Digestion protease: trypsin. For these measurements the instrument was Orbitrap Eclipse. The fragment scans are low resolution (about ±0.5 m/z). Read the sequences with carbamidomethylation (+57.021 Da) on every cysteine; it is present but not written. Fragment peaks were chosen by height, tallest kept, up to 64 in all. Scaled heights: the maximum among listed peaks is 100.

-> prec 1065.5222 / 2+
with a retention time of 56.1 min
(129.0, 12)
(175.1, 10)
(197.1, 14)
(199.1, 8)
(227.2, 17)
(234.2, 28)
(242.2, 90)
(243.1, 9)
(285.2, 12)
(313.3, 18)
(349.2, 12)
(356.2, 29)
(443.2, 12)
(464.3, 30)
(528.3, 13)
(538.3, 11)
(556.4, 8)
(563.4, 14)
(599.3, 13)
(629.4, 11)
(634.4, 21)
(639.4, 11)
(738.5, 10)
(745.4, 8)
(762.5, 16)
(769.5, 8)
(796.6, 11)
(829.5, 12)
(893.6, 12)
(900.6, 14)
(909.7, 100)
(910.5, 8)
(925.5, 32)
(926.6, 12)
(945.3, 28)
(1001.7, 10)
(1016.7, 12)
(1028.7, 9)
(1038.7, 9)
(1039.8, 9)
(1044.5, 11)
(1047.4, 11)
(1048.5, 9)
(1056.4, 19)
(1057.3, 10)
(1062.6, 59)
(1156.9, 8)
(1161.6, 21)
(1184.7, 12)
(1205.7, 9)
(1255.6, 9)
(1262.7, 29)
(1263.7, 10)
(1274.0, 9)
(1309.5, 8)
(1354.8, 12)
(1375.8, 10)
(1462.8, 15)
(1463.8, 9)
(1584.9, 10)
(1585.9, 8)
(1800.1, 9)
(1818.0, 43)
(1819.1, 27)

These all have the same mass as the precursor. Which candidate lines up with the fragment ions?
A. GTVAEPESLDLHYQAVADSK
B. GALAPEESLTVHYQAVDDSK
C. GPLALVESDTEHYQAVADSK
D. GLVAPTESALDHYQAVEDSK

Option B: GALAPEESLTVHYQAVDDSK. Looking at matched b and y ions, we get 2 for A, 21 for B, 2 for C and 6 for D.

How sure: very strong
Peak assignments: {"y2": 234.2, "y3": 349.2, "y4": 464.3, "y5": 563.4, "y6": 634.4, "y7": 762.5, "y8": 925.5, "y9": 1062.6, "y10": 1161.6, "y11": 1262.7, "y12": 1375.8, "y13": 1462.8, "y14++": 796.6, "y16": 1818.0, "y16++": 909.7, "y17++": 945.3, "y18++": 1001.7, "b2": 129.0, "b3": 242.2, "b4": 313.3, "b12": 1205.7, "y7-NH3": 745.4, "y9-H2O": 1044.5, "y16-H2O++": 900.6, "b8-NH3": 738.5, "a4": 285.2, "y8 M+1": 926.6, "y11 M+1": 1263.7, "y13 M+1": 1463.8, "y16 M+1": 1819.1}